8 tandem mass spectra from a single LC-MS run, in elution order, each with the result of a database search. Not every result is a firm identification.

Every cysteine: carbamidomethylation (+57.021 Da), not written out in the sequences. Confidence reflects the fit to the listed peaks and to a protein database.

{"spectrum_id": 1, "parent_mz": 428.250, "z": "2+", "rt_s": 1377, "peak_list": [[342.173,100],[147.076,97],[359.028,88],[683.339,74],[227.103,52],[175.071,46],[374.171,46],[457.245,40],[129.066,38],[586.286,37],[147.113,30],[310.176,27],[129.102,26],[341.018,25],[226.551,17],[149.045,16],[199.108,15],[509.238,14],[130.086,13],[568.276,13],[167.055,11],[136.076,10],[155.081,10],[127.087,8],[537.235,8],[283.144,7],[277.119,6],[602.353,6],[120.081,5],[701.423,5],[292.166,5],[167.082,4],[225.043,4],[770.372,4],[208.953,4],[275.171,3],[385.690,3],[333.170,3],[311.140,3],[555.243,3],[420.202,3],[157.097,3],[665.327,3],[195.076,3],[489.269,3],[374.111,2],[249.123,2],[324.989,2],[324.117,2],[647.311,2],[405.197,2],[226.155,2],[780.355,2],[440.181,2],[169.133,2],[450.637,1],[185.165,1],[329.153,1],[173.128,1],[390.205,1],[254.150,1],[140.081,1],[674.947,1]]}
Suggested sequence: GPVLVDGAK, probability 80%; or anything else, probability 20%
Ions assigned: 127.087 is a2; 129.102 is y1-H2O; 130.086 is y1-NH3; 147.113 is y1; 155.081 is b2; 226.155 is a3; 254.150 is b3; 275.171 is y3; 390.205 is y4; 489.269 is y5; 602.353 is y6; 701.423 is y7

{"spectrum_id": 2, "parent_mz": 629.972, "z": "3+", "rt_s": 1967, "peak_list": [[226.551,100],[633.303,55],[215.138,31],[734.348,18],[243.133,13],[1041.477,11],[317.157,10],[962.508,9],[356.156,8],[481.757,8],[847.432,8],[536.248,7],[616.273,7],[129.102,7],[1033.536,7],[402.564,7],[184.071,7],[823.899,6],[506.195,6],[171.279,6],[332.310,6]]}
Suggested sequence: LENSQHFGQITPGNSMK, probability 90%
Order not fixed by the main ion series: L1-E2, N3-Q9, G13-K17
Ions assigned: 129.102 is y1-H2O; 215.138 is a2; 243.133 is b2; 317.157 is y6^2; 356.156 is int. PGNS; 536.248 is y5; 616.273 is y6-NH3; 633.303 is y6; 734.348 is y7; 847.432 is y8; 1041.477 is b9

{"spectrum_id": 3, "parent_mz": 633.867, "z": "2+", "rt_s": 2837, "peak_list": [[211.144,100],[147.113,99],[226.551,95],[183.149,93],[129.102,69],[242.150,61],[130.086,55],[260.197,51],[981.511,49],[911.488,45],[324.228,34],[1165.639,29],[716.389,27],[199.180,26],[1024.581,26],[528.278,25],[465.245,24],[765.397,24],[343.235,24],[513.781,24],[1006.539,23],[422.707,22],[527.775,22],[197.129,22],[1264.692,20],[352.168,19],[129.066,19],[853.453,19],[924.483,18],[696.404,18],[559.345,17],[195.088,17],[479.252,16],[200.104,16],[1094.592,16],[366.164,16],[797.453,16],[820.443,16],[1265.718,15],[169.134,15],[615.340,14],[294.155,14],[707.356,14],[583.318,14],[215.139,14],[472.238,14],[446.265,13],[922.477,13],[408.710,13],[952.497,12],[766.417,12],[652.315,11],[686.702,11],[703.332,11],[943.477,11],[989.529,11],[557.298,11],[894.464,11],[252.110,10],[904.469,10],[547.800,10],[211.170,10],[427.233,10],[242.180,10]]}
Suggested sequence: GALLNTHLADLK isolated at M+1, probability 99%
Order not fixed by the main ion series: G1-A2, A9-D10
Ions assigned: 129.066 is b2; 129.102 is y1-H2O; 130.086 is y1-NH3; 147.113 is y1; 242.150 is b3; 260.197 is y2; 446.265 is y4; 559.345 is y5; 696.404 is y6; 797.453 is y7; 894.464 is y8-NH3; 911.488 is y8; 1006.539 is b10; 1024.581 is y9; 1265.718 is prec

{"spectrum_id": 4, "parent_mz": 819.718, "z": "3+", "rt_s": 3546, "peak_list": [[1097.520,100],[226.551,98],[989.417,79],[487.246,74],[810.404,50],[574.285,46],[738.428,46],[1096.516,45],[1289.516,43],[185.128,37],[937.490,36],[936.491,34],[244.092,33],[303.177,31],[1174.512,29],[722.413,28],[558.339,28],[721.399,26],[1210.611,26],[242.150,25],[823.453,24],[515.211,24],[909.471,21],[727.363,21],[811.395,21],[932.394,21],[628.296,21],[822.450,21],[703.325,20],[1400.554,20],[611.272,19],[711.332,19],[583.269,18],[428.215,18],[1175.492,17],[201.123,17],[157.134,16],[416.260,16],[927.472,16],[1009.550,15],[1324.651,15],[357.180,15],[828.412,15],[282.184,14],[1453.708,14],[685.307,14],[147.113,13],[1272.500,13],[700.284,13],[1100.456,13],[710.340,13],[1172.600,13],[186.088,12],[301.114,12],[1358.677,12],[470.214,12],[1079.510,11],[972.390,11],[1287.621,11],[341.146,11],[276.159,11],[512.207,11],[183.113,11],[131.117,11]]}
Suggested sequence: VGED(+14.02)NVVTVIQDGQGNDESPNEK, probability 45%; or VGE(+14.02)DNVVTVIQDGQGNDESPNEK, probability 35%; or anything else, probability 20%
The doubt is over which residue is modified.
Ions assigned under the best match: 147.113 is y1; 276.159 is y2; 301.114 is int. QDG; 341.146 is int. PNE; 357.180 is int. IQD; 487.246 is y4; 512.207 is b5-NH3; 574.285 is y5; 611.272 is b6-NH3; 628.296 is b6; 685.307 is y6-H2O; 700.284 is y13-H2O^2; 703.325 is y6; 710.340 is b7-NH3; 727.363 is b7; 810.404 is b8-H2O; 811.395 is b8-NH3; 828.412 is b8; 909.471 is b9-H2O; 927.472 is b9; 932.394 is y8; 972.390 is y9-NH3; 989.417 is y9; 1100.456 is y10-NH3; 1174.512 is y11; 1272.500 is y12-NH3; 1289.516 is y12; 1400.554 is y13-NH3

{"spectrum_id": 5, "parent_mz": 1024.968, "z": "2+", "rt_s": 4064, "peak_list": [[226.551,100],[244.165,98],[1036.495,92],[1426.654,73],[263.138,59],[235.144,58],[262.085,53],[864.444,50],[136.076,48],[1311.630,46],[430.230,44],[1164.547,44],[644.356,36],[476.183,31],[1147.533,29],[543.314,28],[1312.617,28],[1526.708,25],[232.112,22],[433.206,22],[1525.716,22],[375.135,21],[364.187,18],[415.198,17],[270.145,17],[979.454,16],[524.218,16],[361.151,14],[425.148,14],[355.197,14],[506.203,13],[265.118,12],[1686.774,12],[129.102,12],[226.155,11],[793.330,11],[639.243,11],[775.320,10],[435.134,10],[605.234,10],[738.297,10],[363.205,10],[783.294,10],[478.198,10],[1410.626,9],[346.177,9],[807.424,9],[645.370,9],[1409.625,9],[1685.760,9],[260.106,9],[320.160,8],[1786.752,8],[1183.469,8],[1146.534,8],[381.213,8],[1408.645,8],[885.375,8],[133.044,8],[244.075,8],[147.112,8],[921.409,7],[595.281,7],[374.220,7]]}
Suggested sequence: no reliable match

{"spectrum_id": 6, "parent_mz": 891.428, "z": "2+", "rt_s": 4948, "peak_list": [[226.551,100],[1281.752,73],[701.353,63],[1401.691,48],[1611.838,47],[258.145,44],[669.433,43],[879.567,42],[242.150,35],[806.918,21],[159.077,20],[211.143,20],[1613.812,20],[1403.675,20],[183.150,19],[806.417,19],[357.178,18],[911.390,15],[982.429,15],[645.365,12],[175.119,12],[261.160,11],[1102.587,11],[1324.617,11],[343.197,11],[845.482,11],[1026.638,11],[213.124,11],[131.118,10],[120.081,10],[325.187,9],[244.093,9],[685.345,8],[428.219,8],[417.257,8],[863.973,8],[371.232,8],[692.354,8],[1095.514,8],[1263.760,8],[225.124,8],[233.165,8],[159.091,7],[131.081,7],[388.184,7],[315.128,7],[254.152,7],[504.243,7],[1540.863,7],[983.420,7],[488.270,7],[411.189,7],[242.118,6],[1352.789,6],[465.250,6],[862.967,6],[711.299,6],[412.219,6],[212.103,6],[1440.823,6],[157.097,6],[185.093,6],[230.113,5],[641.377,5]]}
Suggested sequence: ASIWTQLAAEYGSNDR, probability 80%; or anything else, probability 20%
Ions assigned: 131.081 is a2; 159.077 is b2; 159.091 is immonium W; 175.119 is y1; 254.152 is b3-H2O; 711.299 is y6; 911.390 is y8; 982.429 is y9; 1095.514 is y10; 1324.617 is y12

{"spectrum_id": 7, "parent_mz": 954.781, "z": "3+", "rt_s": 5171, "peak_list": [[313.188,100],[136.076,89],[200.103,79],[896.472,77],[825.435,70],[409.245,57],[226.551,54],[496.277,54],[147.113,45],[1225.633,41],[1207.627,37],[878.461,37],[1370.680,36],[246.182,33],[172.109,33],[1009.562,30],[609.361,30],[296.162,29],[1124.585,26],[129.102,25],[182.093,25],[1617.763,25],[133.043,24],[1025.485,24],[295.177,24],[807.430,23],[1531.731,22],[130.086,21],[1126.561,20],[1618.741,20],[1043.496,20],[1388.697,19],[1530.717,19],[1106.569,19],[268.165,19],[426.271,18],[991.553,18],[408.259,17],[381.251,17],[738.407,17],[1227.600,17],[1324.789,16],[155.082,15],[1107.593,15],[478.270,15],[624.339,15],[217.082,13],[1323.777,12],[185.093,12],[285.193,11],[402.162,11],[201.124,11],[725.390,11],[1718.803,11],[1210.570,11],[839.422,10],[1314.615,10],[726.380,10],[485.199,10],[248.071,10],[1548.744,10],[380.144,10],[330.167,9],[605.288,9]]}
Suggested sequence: QAILSETGGGETTSCYT(-18.01)DLASELSYVK, probability 40%; or QAILSETGGGETTS(-18.01)CYTDLASELSYVK, probability 20%; or QAILSETGGGETTSCYTD(-18.01)LASELSYVK, probability 10%; or QAILSETGGGETT(-18.01)SCYTDLASELSYVK, probability 10%; or anything else, probability 20%
The doubt is over which residue is modified.
Ions assigned under the best match: 129.102 is y1-H2O; 130.086 is y1-NH3; 133.043 is immonium C(cam); 136.076 is immonium Y; 147.113 is y1; 172.109 is a2; 182.093 is b2-H2O; 200.103 is b2; 201.124 is int. LS; 217.082 is int. SE; 246.182 is y2; 248.071 is int. SC; 285.193 is a3; 295.177 is b3-H2O; 296.162 is b3-NH3; 313.188 is b3; 330.167 is int. LSE; 408.259 is b4-H2O; 409.245 is y3; 426.271 is b4; 478.270 is y4-H2O; 496.277 is y4; 609.361 is y5; 624.339 is b6-H2O; 725.390 is b7-H2O; 738.407 is y6; 807.430 is y7-H2O; 825.435 is y7; 839.422 is b9-H2O; 878.461 is y8-H2O; 896.472 is y8; 991.553 is y9-H2O; 1009.562 is y9; 1025.485 is b11-H2O; 1043.496 is b11; 1106.569 is y10-H2O; 1124.585 is y10; 1207.627 is y11; 1314.615 is b14-H2O; 1370.680 is y12; 1530.717 is y13; 1531.731 is y13 M+1; 1617.763 is y14; 1718.803 is y15

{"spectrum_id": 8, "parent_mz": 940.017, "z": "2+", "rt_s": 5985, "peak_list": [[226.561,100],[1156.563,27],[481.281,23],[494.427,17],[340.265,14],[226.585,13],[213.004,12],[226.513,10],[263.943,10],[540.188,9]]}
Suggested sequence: RPQVLKN(+0.98)DVKVFFCK, probability 45%; or anything else, probability 55%
Ions assigned: 481.281 is b4

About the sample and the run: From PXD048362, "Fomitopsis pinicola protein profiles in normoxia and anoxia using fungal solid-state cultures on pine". Organism: Fomitopsis pinicola. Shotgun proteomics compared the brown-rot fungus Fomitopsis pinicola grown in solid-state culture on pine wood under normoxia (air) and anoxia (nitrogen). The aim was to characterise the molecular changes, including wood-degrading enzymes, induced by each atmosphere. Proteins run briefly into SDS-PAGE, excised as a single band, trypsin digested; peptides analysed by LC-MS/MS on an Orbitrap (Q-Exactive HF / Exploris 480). The peptides come from proteins digested with trypsin. Measured on Orbitrap Exploris 480.